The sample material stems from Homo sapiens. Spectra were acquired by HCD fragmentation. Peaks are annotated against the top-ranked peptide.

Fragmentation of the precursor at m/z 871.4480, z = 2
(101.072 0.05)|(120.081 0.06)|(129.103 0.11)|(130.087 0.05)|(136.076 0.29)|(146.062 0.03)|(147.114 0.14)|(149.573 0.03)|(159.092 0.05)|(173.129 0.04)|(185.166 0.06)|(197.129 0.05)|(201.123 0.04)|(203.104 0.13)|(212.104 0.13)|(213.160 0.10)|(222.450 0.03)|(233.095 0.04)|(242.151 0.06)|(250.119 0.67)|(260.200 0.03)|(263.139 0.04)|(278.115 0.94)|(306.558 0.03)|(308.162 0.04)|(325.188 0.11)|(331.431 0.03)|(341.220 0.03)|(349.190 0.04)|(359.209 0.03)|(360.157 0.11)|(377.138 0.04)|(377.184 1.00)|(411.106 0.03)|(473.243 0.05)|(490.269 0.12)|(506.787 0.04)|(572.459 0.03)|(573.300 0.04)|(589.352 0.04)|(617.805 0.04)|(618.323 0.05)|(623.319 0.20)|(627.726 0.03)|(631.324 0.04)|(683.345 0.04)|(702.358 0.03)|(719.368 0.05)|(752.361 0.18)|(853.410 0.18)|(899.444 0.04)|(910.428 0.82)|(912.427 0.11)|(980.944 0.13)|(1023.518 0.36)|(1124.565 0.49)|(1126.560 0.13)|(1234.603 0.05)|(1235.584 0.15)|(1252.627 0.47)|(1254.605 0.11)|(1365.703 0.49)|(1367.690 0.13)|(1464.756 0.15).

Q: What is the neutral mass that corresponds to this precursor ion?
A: 1740.881 Da, found by subtracting 1.00728 from the m/z and multiplying the difference by 2.

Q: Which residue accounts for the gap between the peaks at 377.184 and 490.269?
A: Taking the difference yields 113.085, in agreement with leucine or isoleucine (L/I), residue mass 113.084.

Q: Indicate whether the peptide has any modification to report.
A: None.

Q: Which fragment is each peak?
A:
ion	m/z
y2	203.10
y3	359.21
y5	623.32
y6	752.36
y7	853.41
y8	910.43
y9	1023.52
y10	1124.57
y11	1252.63
y12	1365.70
b2	278.12
b3	377.18
b4	490.27
b5	618.32
b6	719.37
y11-H2O	1234.60
y11-NH3	1235.58
y11-H2O++	617.81
b3-NH3	360.16
b4-NH3	473.24
b6-NH3	702.36
a2	250.12
a3	349.19
internal VL-CO	185.17
internal VL	213.16
internal LQ	242.15
internal YV	263.14
internal VLQ	341.22
immonium Q	101.07
immonium Y	136.08

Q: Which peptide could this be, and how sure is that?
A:
1. NYVLQTLGTETYRPS - 0.99